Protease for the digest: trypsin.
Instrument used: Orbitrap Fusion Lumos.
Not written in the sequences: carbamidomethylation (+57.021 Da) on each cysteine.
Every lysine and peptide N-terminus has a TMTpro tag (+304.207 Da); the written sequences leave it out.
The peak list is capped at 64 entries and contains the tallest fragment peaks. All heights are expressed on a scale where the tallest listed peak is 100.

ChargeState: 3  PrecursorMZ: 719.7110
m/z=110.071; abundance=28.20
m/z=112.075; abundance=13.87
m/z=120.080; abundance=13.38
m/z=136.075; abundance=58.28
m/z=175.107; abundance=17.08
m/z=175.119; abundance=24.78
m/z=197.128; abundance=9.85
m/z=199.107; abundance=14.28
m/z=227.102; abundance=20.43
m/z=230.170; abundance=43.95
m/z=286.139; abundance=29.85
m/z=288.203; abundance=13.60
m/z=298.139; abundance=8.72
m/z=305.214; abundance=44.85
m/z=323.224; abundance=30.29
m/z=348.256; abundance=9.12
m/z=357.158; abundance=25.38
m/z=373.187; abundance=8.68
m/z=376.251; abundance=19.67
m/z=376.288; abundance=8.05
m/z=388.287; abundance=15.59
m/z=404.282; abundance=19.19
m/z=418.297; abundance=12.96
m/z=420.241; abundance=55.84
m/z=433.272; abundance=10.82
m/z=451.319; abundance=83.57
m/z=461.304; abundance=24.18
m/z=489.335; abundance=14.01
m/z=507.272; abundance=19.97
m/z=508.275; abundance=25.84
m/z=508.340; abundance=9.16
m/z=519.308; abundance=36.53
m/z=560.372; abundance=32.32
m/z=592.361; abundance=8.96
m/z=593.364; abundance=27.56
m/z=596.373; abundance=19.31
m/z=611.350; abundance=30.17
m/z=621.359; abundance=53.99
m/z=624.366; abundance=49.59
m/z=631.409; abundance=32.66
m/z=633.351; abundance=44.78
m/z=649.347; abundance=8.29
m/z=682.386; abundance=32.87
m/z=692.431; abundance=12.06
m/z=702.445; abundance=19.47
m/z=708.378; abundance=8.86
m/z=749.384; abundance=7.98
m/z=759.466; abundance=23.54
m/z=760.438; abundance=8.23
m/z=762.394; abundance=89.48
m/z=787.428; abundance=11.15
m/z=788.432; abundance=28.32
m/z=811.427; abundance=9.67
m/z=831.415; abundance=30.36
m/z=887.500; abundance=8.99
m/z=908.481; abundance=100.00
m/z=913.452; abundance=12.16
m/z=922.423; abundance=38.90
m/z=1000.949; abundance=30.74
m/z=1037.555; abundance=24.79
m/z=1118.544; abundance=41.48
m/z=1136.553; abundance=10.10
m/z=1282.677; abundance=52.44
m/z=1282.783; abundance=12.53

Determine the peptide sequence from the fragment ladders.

The 3+ precursor at m/z 719.7110 corresponds to a neutral mass of 2156.111 Da.

From a start of water plus a proton (19.018), the y ions read from the C-terminal end:
y1 451.319: +432.301 = K(+304.21)
y2 611.350: +160.031 = C(+57.02)
y3 682.386: +71.036 = A
y4 811.427: +129.041 = E
y5 908.481: +97.054 = P
The gap from the last y ion to the whole peptide (MH+) is 1248.64, which corresponds to a gap that this step does not resolve

b ladder (N-terminus first), start = proton (1.007):
b1 420.241: +419.234 = D with the terminal +304.21
b2 519.308: +99.067 = V
b3 633.351: +114.043 = N
b4 762.394: +129.043 = E
b5 922.423: +160.029 = C(+57.02)
b7 1136.553: +214.130 = a mass that would fit L/I + T

From b 1136.553, y 908.481 and the neutral mass: 113.09 = L/I

Together the steps give DVNEC[gap 214.130]LPEACK, with each open stretch written as its mass. L = Leu or Ile.

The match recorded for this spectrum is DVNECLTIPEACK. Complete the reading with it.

LT weighs 214.132, for the gap of 214.130.
Peptide mass: 2156.110 Da (calculated).

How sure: firm
Fragment assignments: 298.139: PEA internal; 305.214: cleaved tag; 420.241: b1; 451.319: y1; 519.308: b2; 611.350: y2; 633.351: b3; 682.386: y3; 762.394: b4; 811.427: y4; 908.481: y5; 922.423: b5; 1118.544: b7-H2O; 1136.553: b7